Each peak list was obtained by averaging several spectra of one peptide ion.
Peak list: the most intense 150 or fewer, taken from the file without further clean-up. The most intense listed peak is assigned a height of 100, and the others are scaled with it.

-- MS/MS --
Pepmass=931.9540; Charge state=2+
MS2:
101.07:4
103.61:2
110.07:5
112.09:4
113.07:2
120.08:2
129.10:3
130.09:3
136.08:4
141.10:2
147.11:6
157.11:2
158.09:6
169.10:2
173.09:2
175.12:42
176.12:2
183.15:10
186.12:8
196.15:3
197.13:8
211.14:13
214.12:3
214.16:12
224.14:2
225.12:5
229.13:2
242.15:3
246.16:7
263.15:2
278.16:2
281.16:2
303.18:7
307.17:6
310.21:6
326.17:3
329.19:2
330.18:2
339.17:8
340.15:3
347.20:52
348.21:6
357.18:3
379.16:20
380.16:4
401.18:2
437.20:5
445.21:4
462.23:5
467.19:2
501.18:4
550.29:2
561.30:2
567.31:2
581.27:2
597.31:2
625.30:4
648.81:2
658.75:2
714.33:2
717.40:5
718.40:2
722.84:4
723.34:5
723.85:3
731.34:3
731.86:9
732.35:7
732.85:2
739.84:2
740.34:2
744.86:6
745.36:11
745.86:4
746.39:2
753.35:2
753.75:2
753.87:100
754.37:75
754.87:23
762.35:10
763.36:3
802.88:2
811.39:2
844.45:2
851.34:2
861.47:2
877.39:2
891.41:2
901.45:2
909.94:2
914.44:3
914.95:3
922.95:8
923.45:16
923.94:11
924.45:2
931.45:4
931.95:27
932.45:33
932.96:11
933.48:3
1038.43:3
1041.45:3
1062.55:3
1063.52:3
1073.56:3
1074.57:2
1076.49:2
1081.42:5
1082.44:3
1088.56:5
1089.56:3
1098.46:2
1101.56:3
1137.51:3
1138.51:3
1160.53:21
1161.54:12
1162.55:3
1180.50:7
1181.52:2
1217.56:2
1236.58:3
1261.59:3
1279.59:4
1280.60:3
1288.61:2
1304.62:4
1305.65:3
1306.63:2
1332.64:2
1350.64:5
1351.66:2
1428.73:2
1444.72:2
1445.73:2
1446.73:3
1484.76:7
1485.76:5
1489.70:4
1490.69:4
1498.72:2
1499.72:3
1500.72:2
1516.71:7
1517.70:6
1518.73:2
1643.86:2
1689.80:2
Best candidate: QLDPLVVGQEHYDTAR and a sodium ion in place of a proton (+21.982 Da), position not fixed by the fragments
How sure: secure
Runners-up: none in contention
Organism: Escherichia coli
Assignments:
175.12  y1
246.16  y2
347.20  y3
462.23  y4
625.30  y5
762.35  y6
891.41  y7
1076.49  y9
1484.76  y13
811.39  y14^2
242.15  b2
379.16  b3
844.45  b8
1101.56  b10
1516.71  b13
157.11  y1-18
158.09  y1-17
229.13  y2-17
329.19  y3-18
330.18  y3-17
445.21  y4-17
802.88  y14-17^2
224.14  b2-18
225.12  b2-17
101.07  a1
214.16  a2
1073.56  a10
922.95  parent-18^2
923.45  parent-17^2
931.95  parent^2
310.21  PLV internal
110.07  imm(H)
112.09  imm(R-17)
136.08  imm(Y)
176.12  y1 isotope
348.21  y3 isotope
380.16  b3 isotope
763.36  y6 isotope
923.94  parent-17^2 isotope
924.45  parent-17^2 2nd isotope
932.45  parent^2 isotope
932.96  parent^2 2nd isotope
933.48  parent^2 3rd isotope
1074.57  a10 isotope
1485.76  y13 isotope
1517.70  b13 isotope
1518.73  b13 2nd isotope

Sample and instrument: organism=Escherichia coli. Fragmentation type: HCD.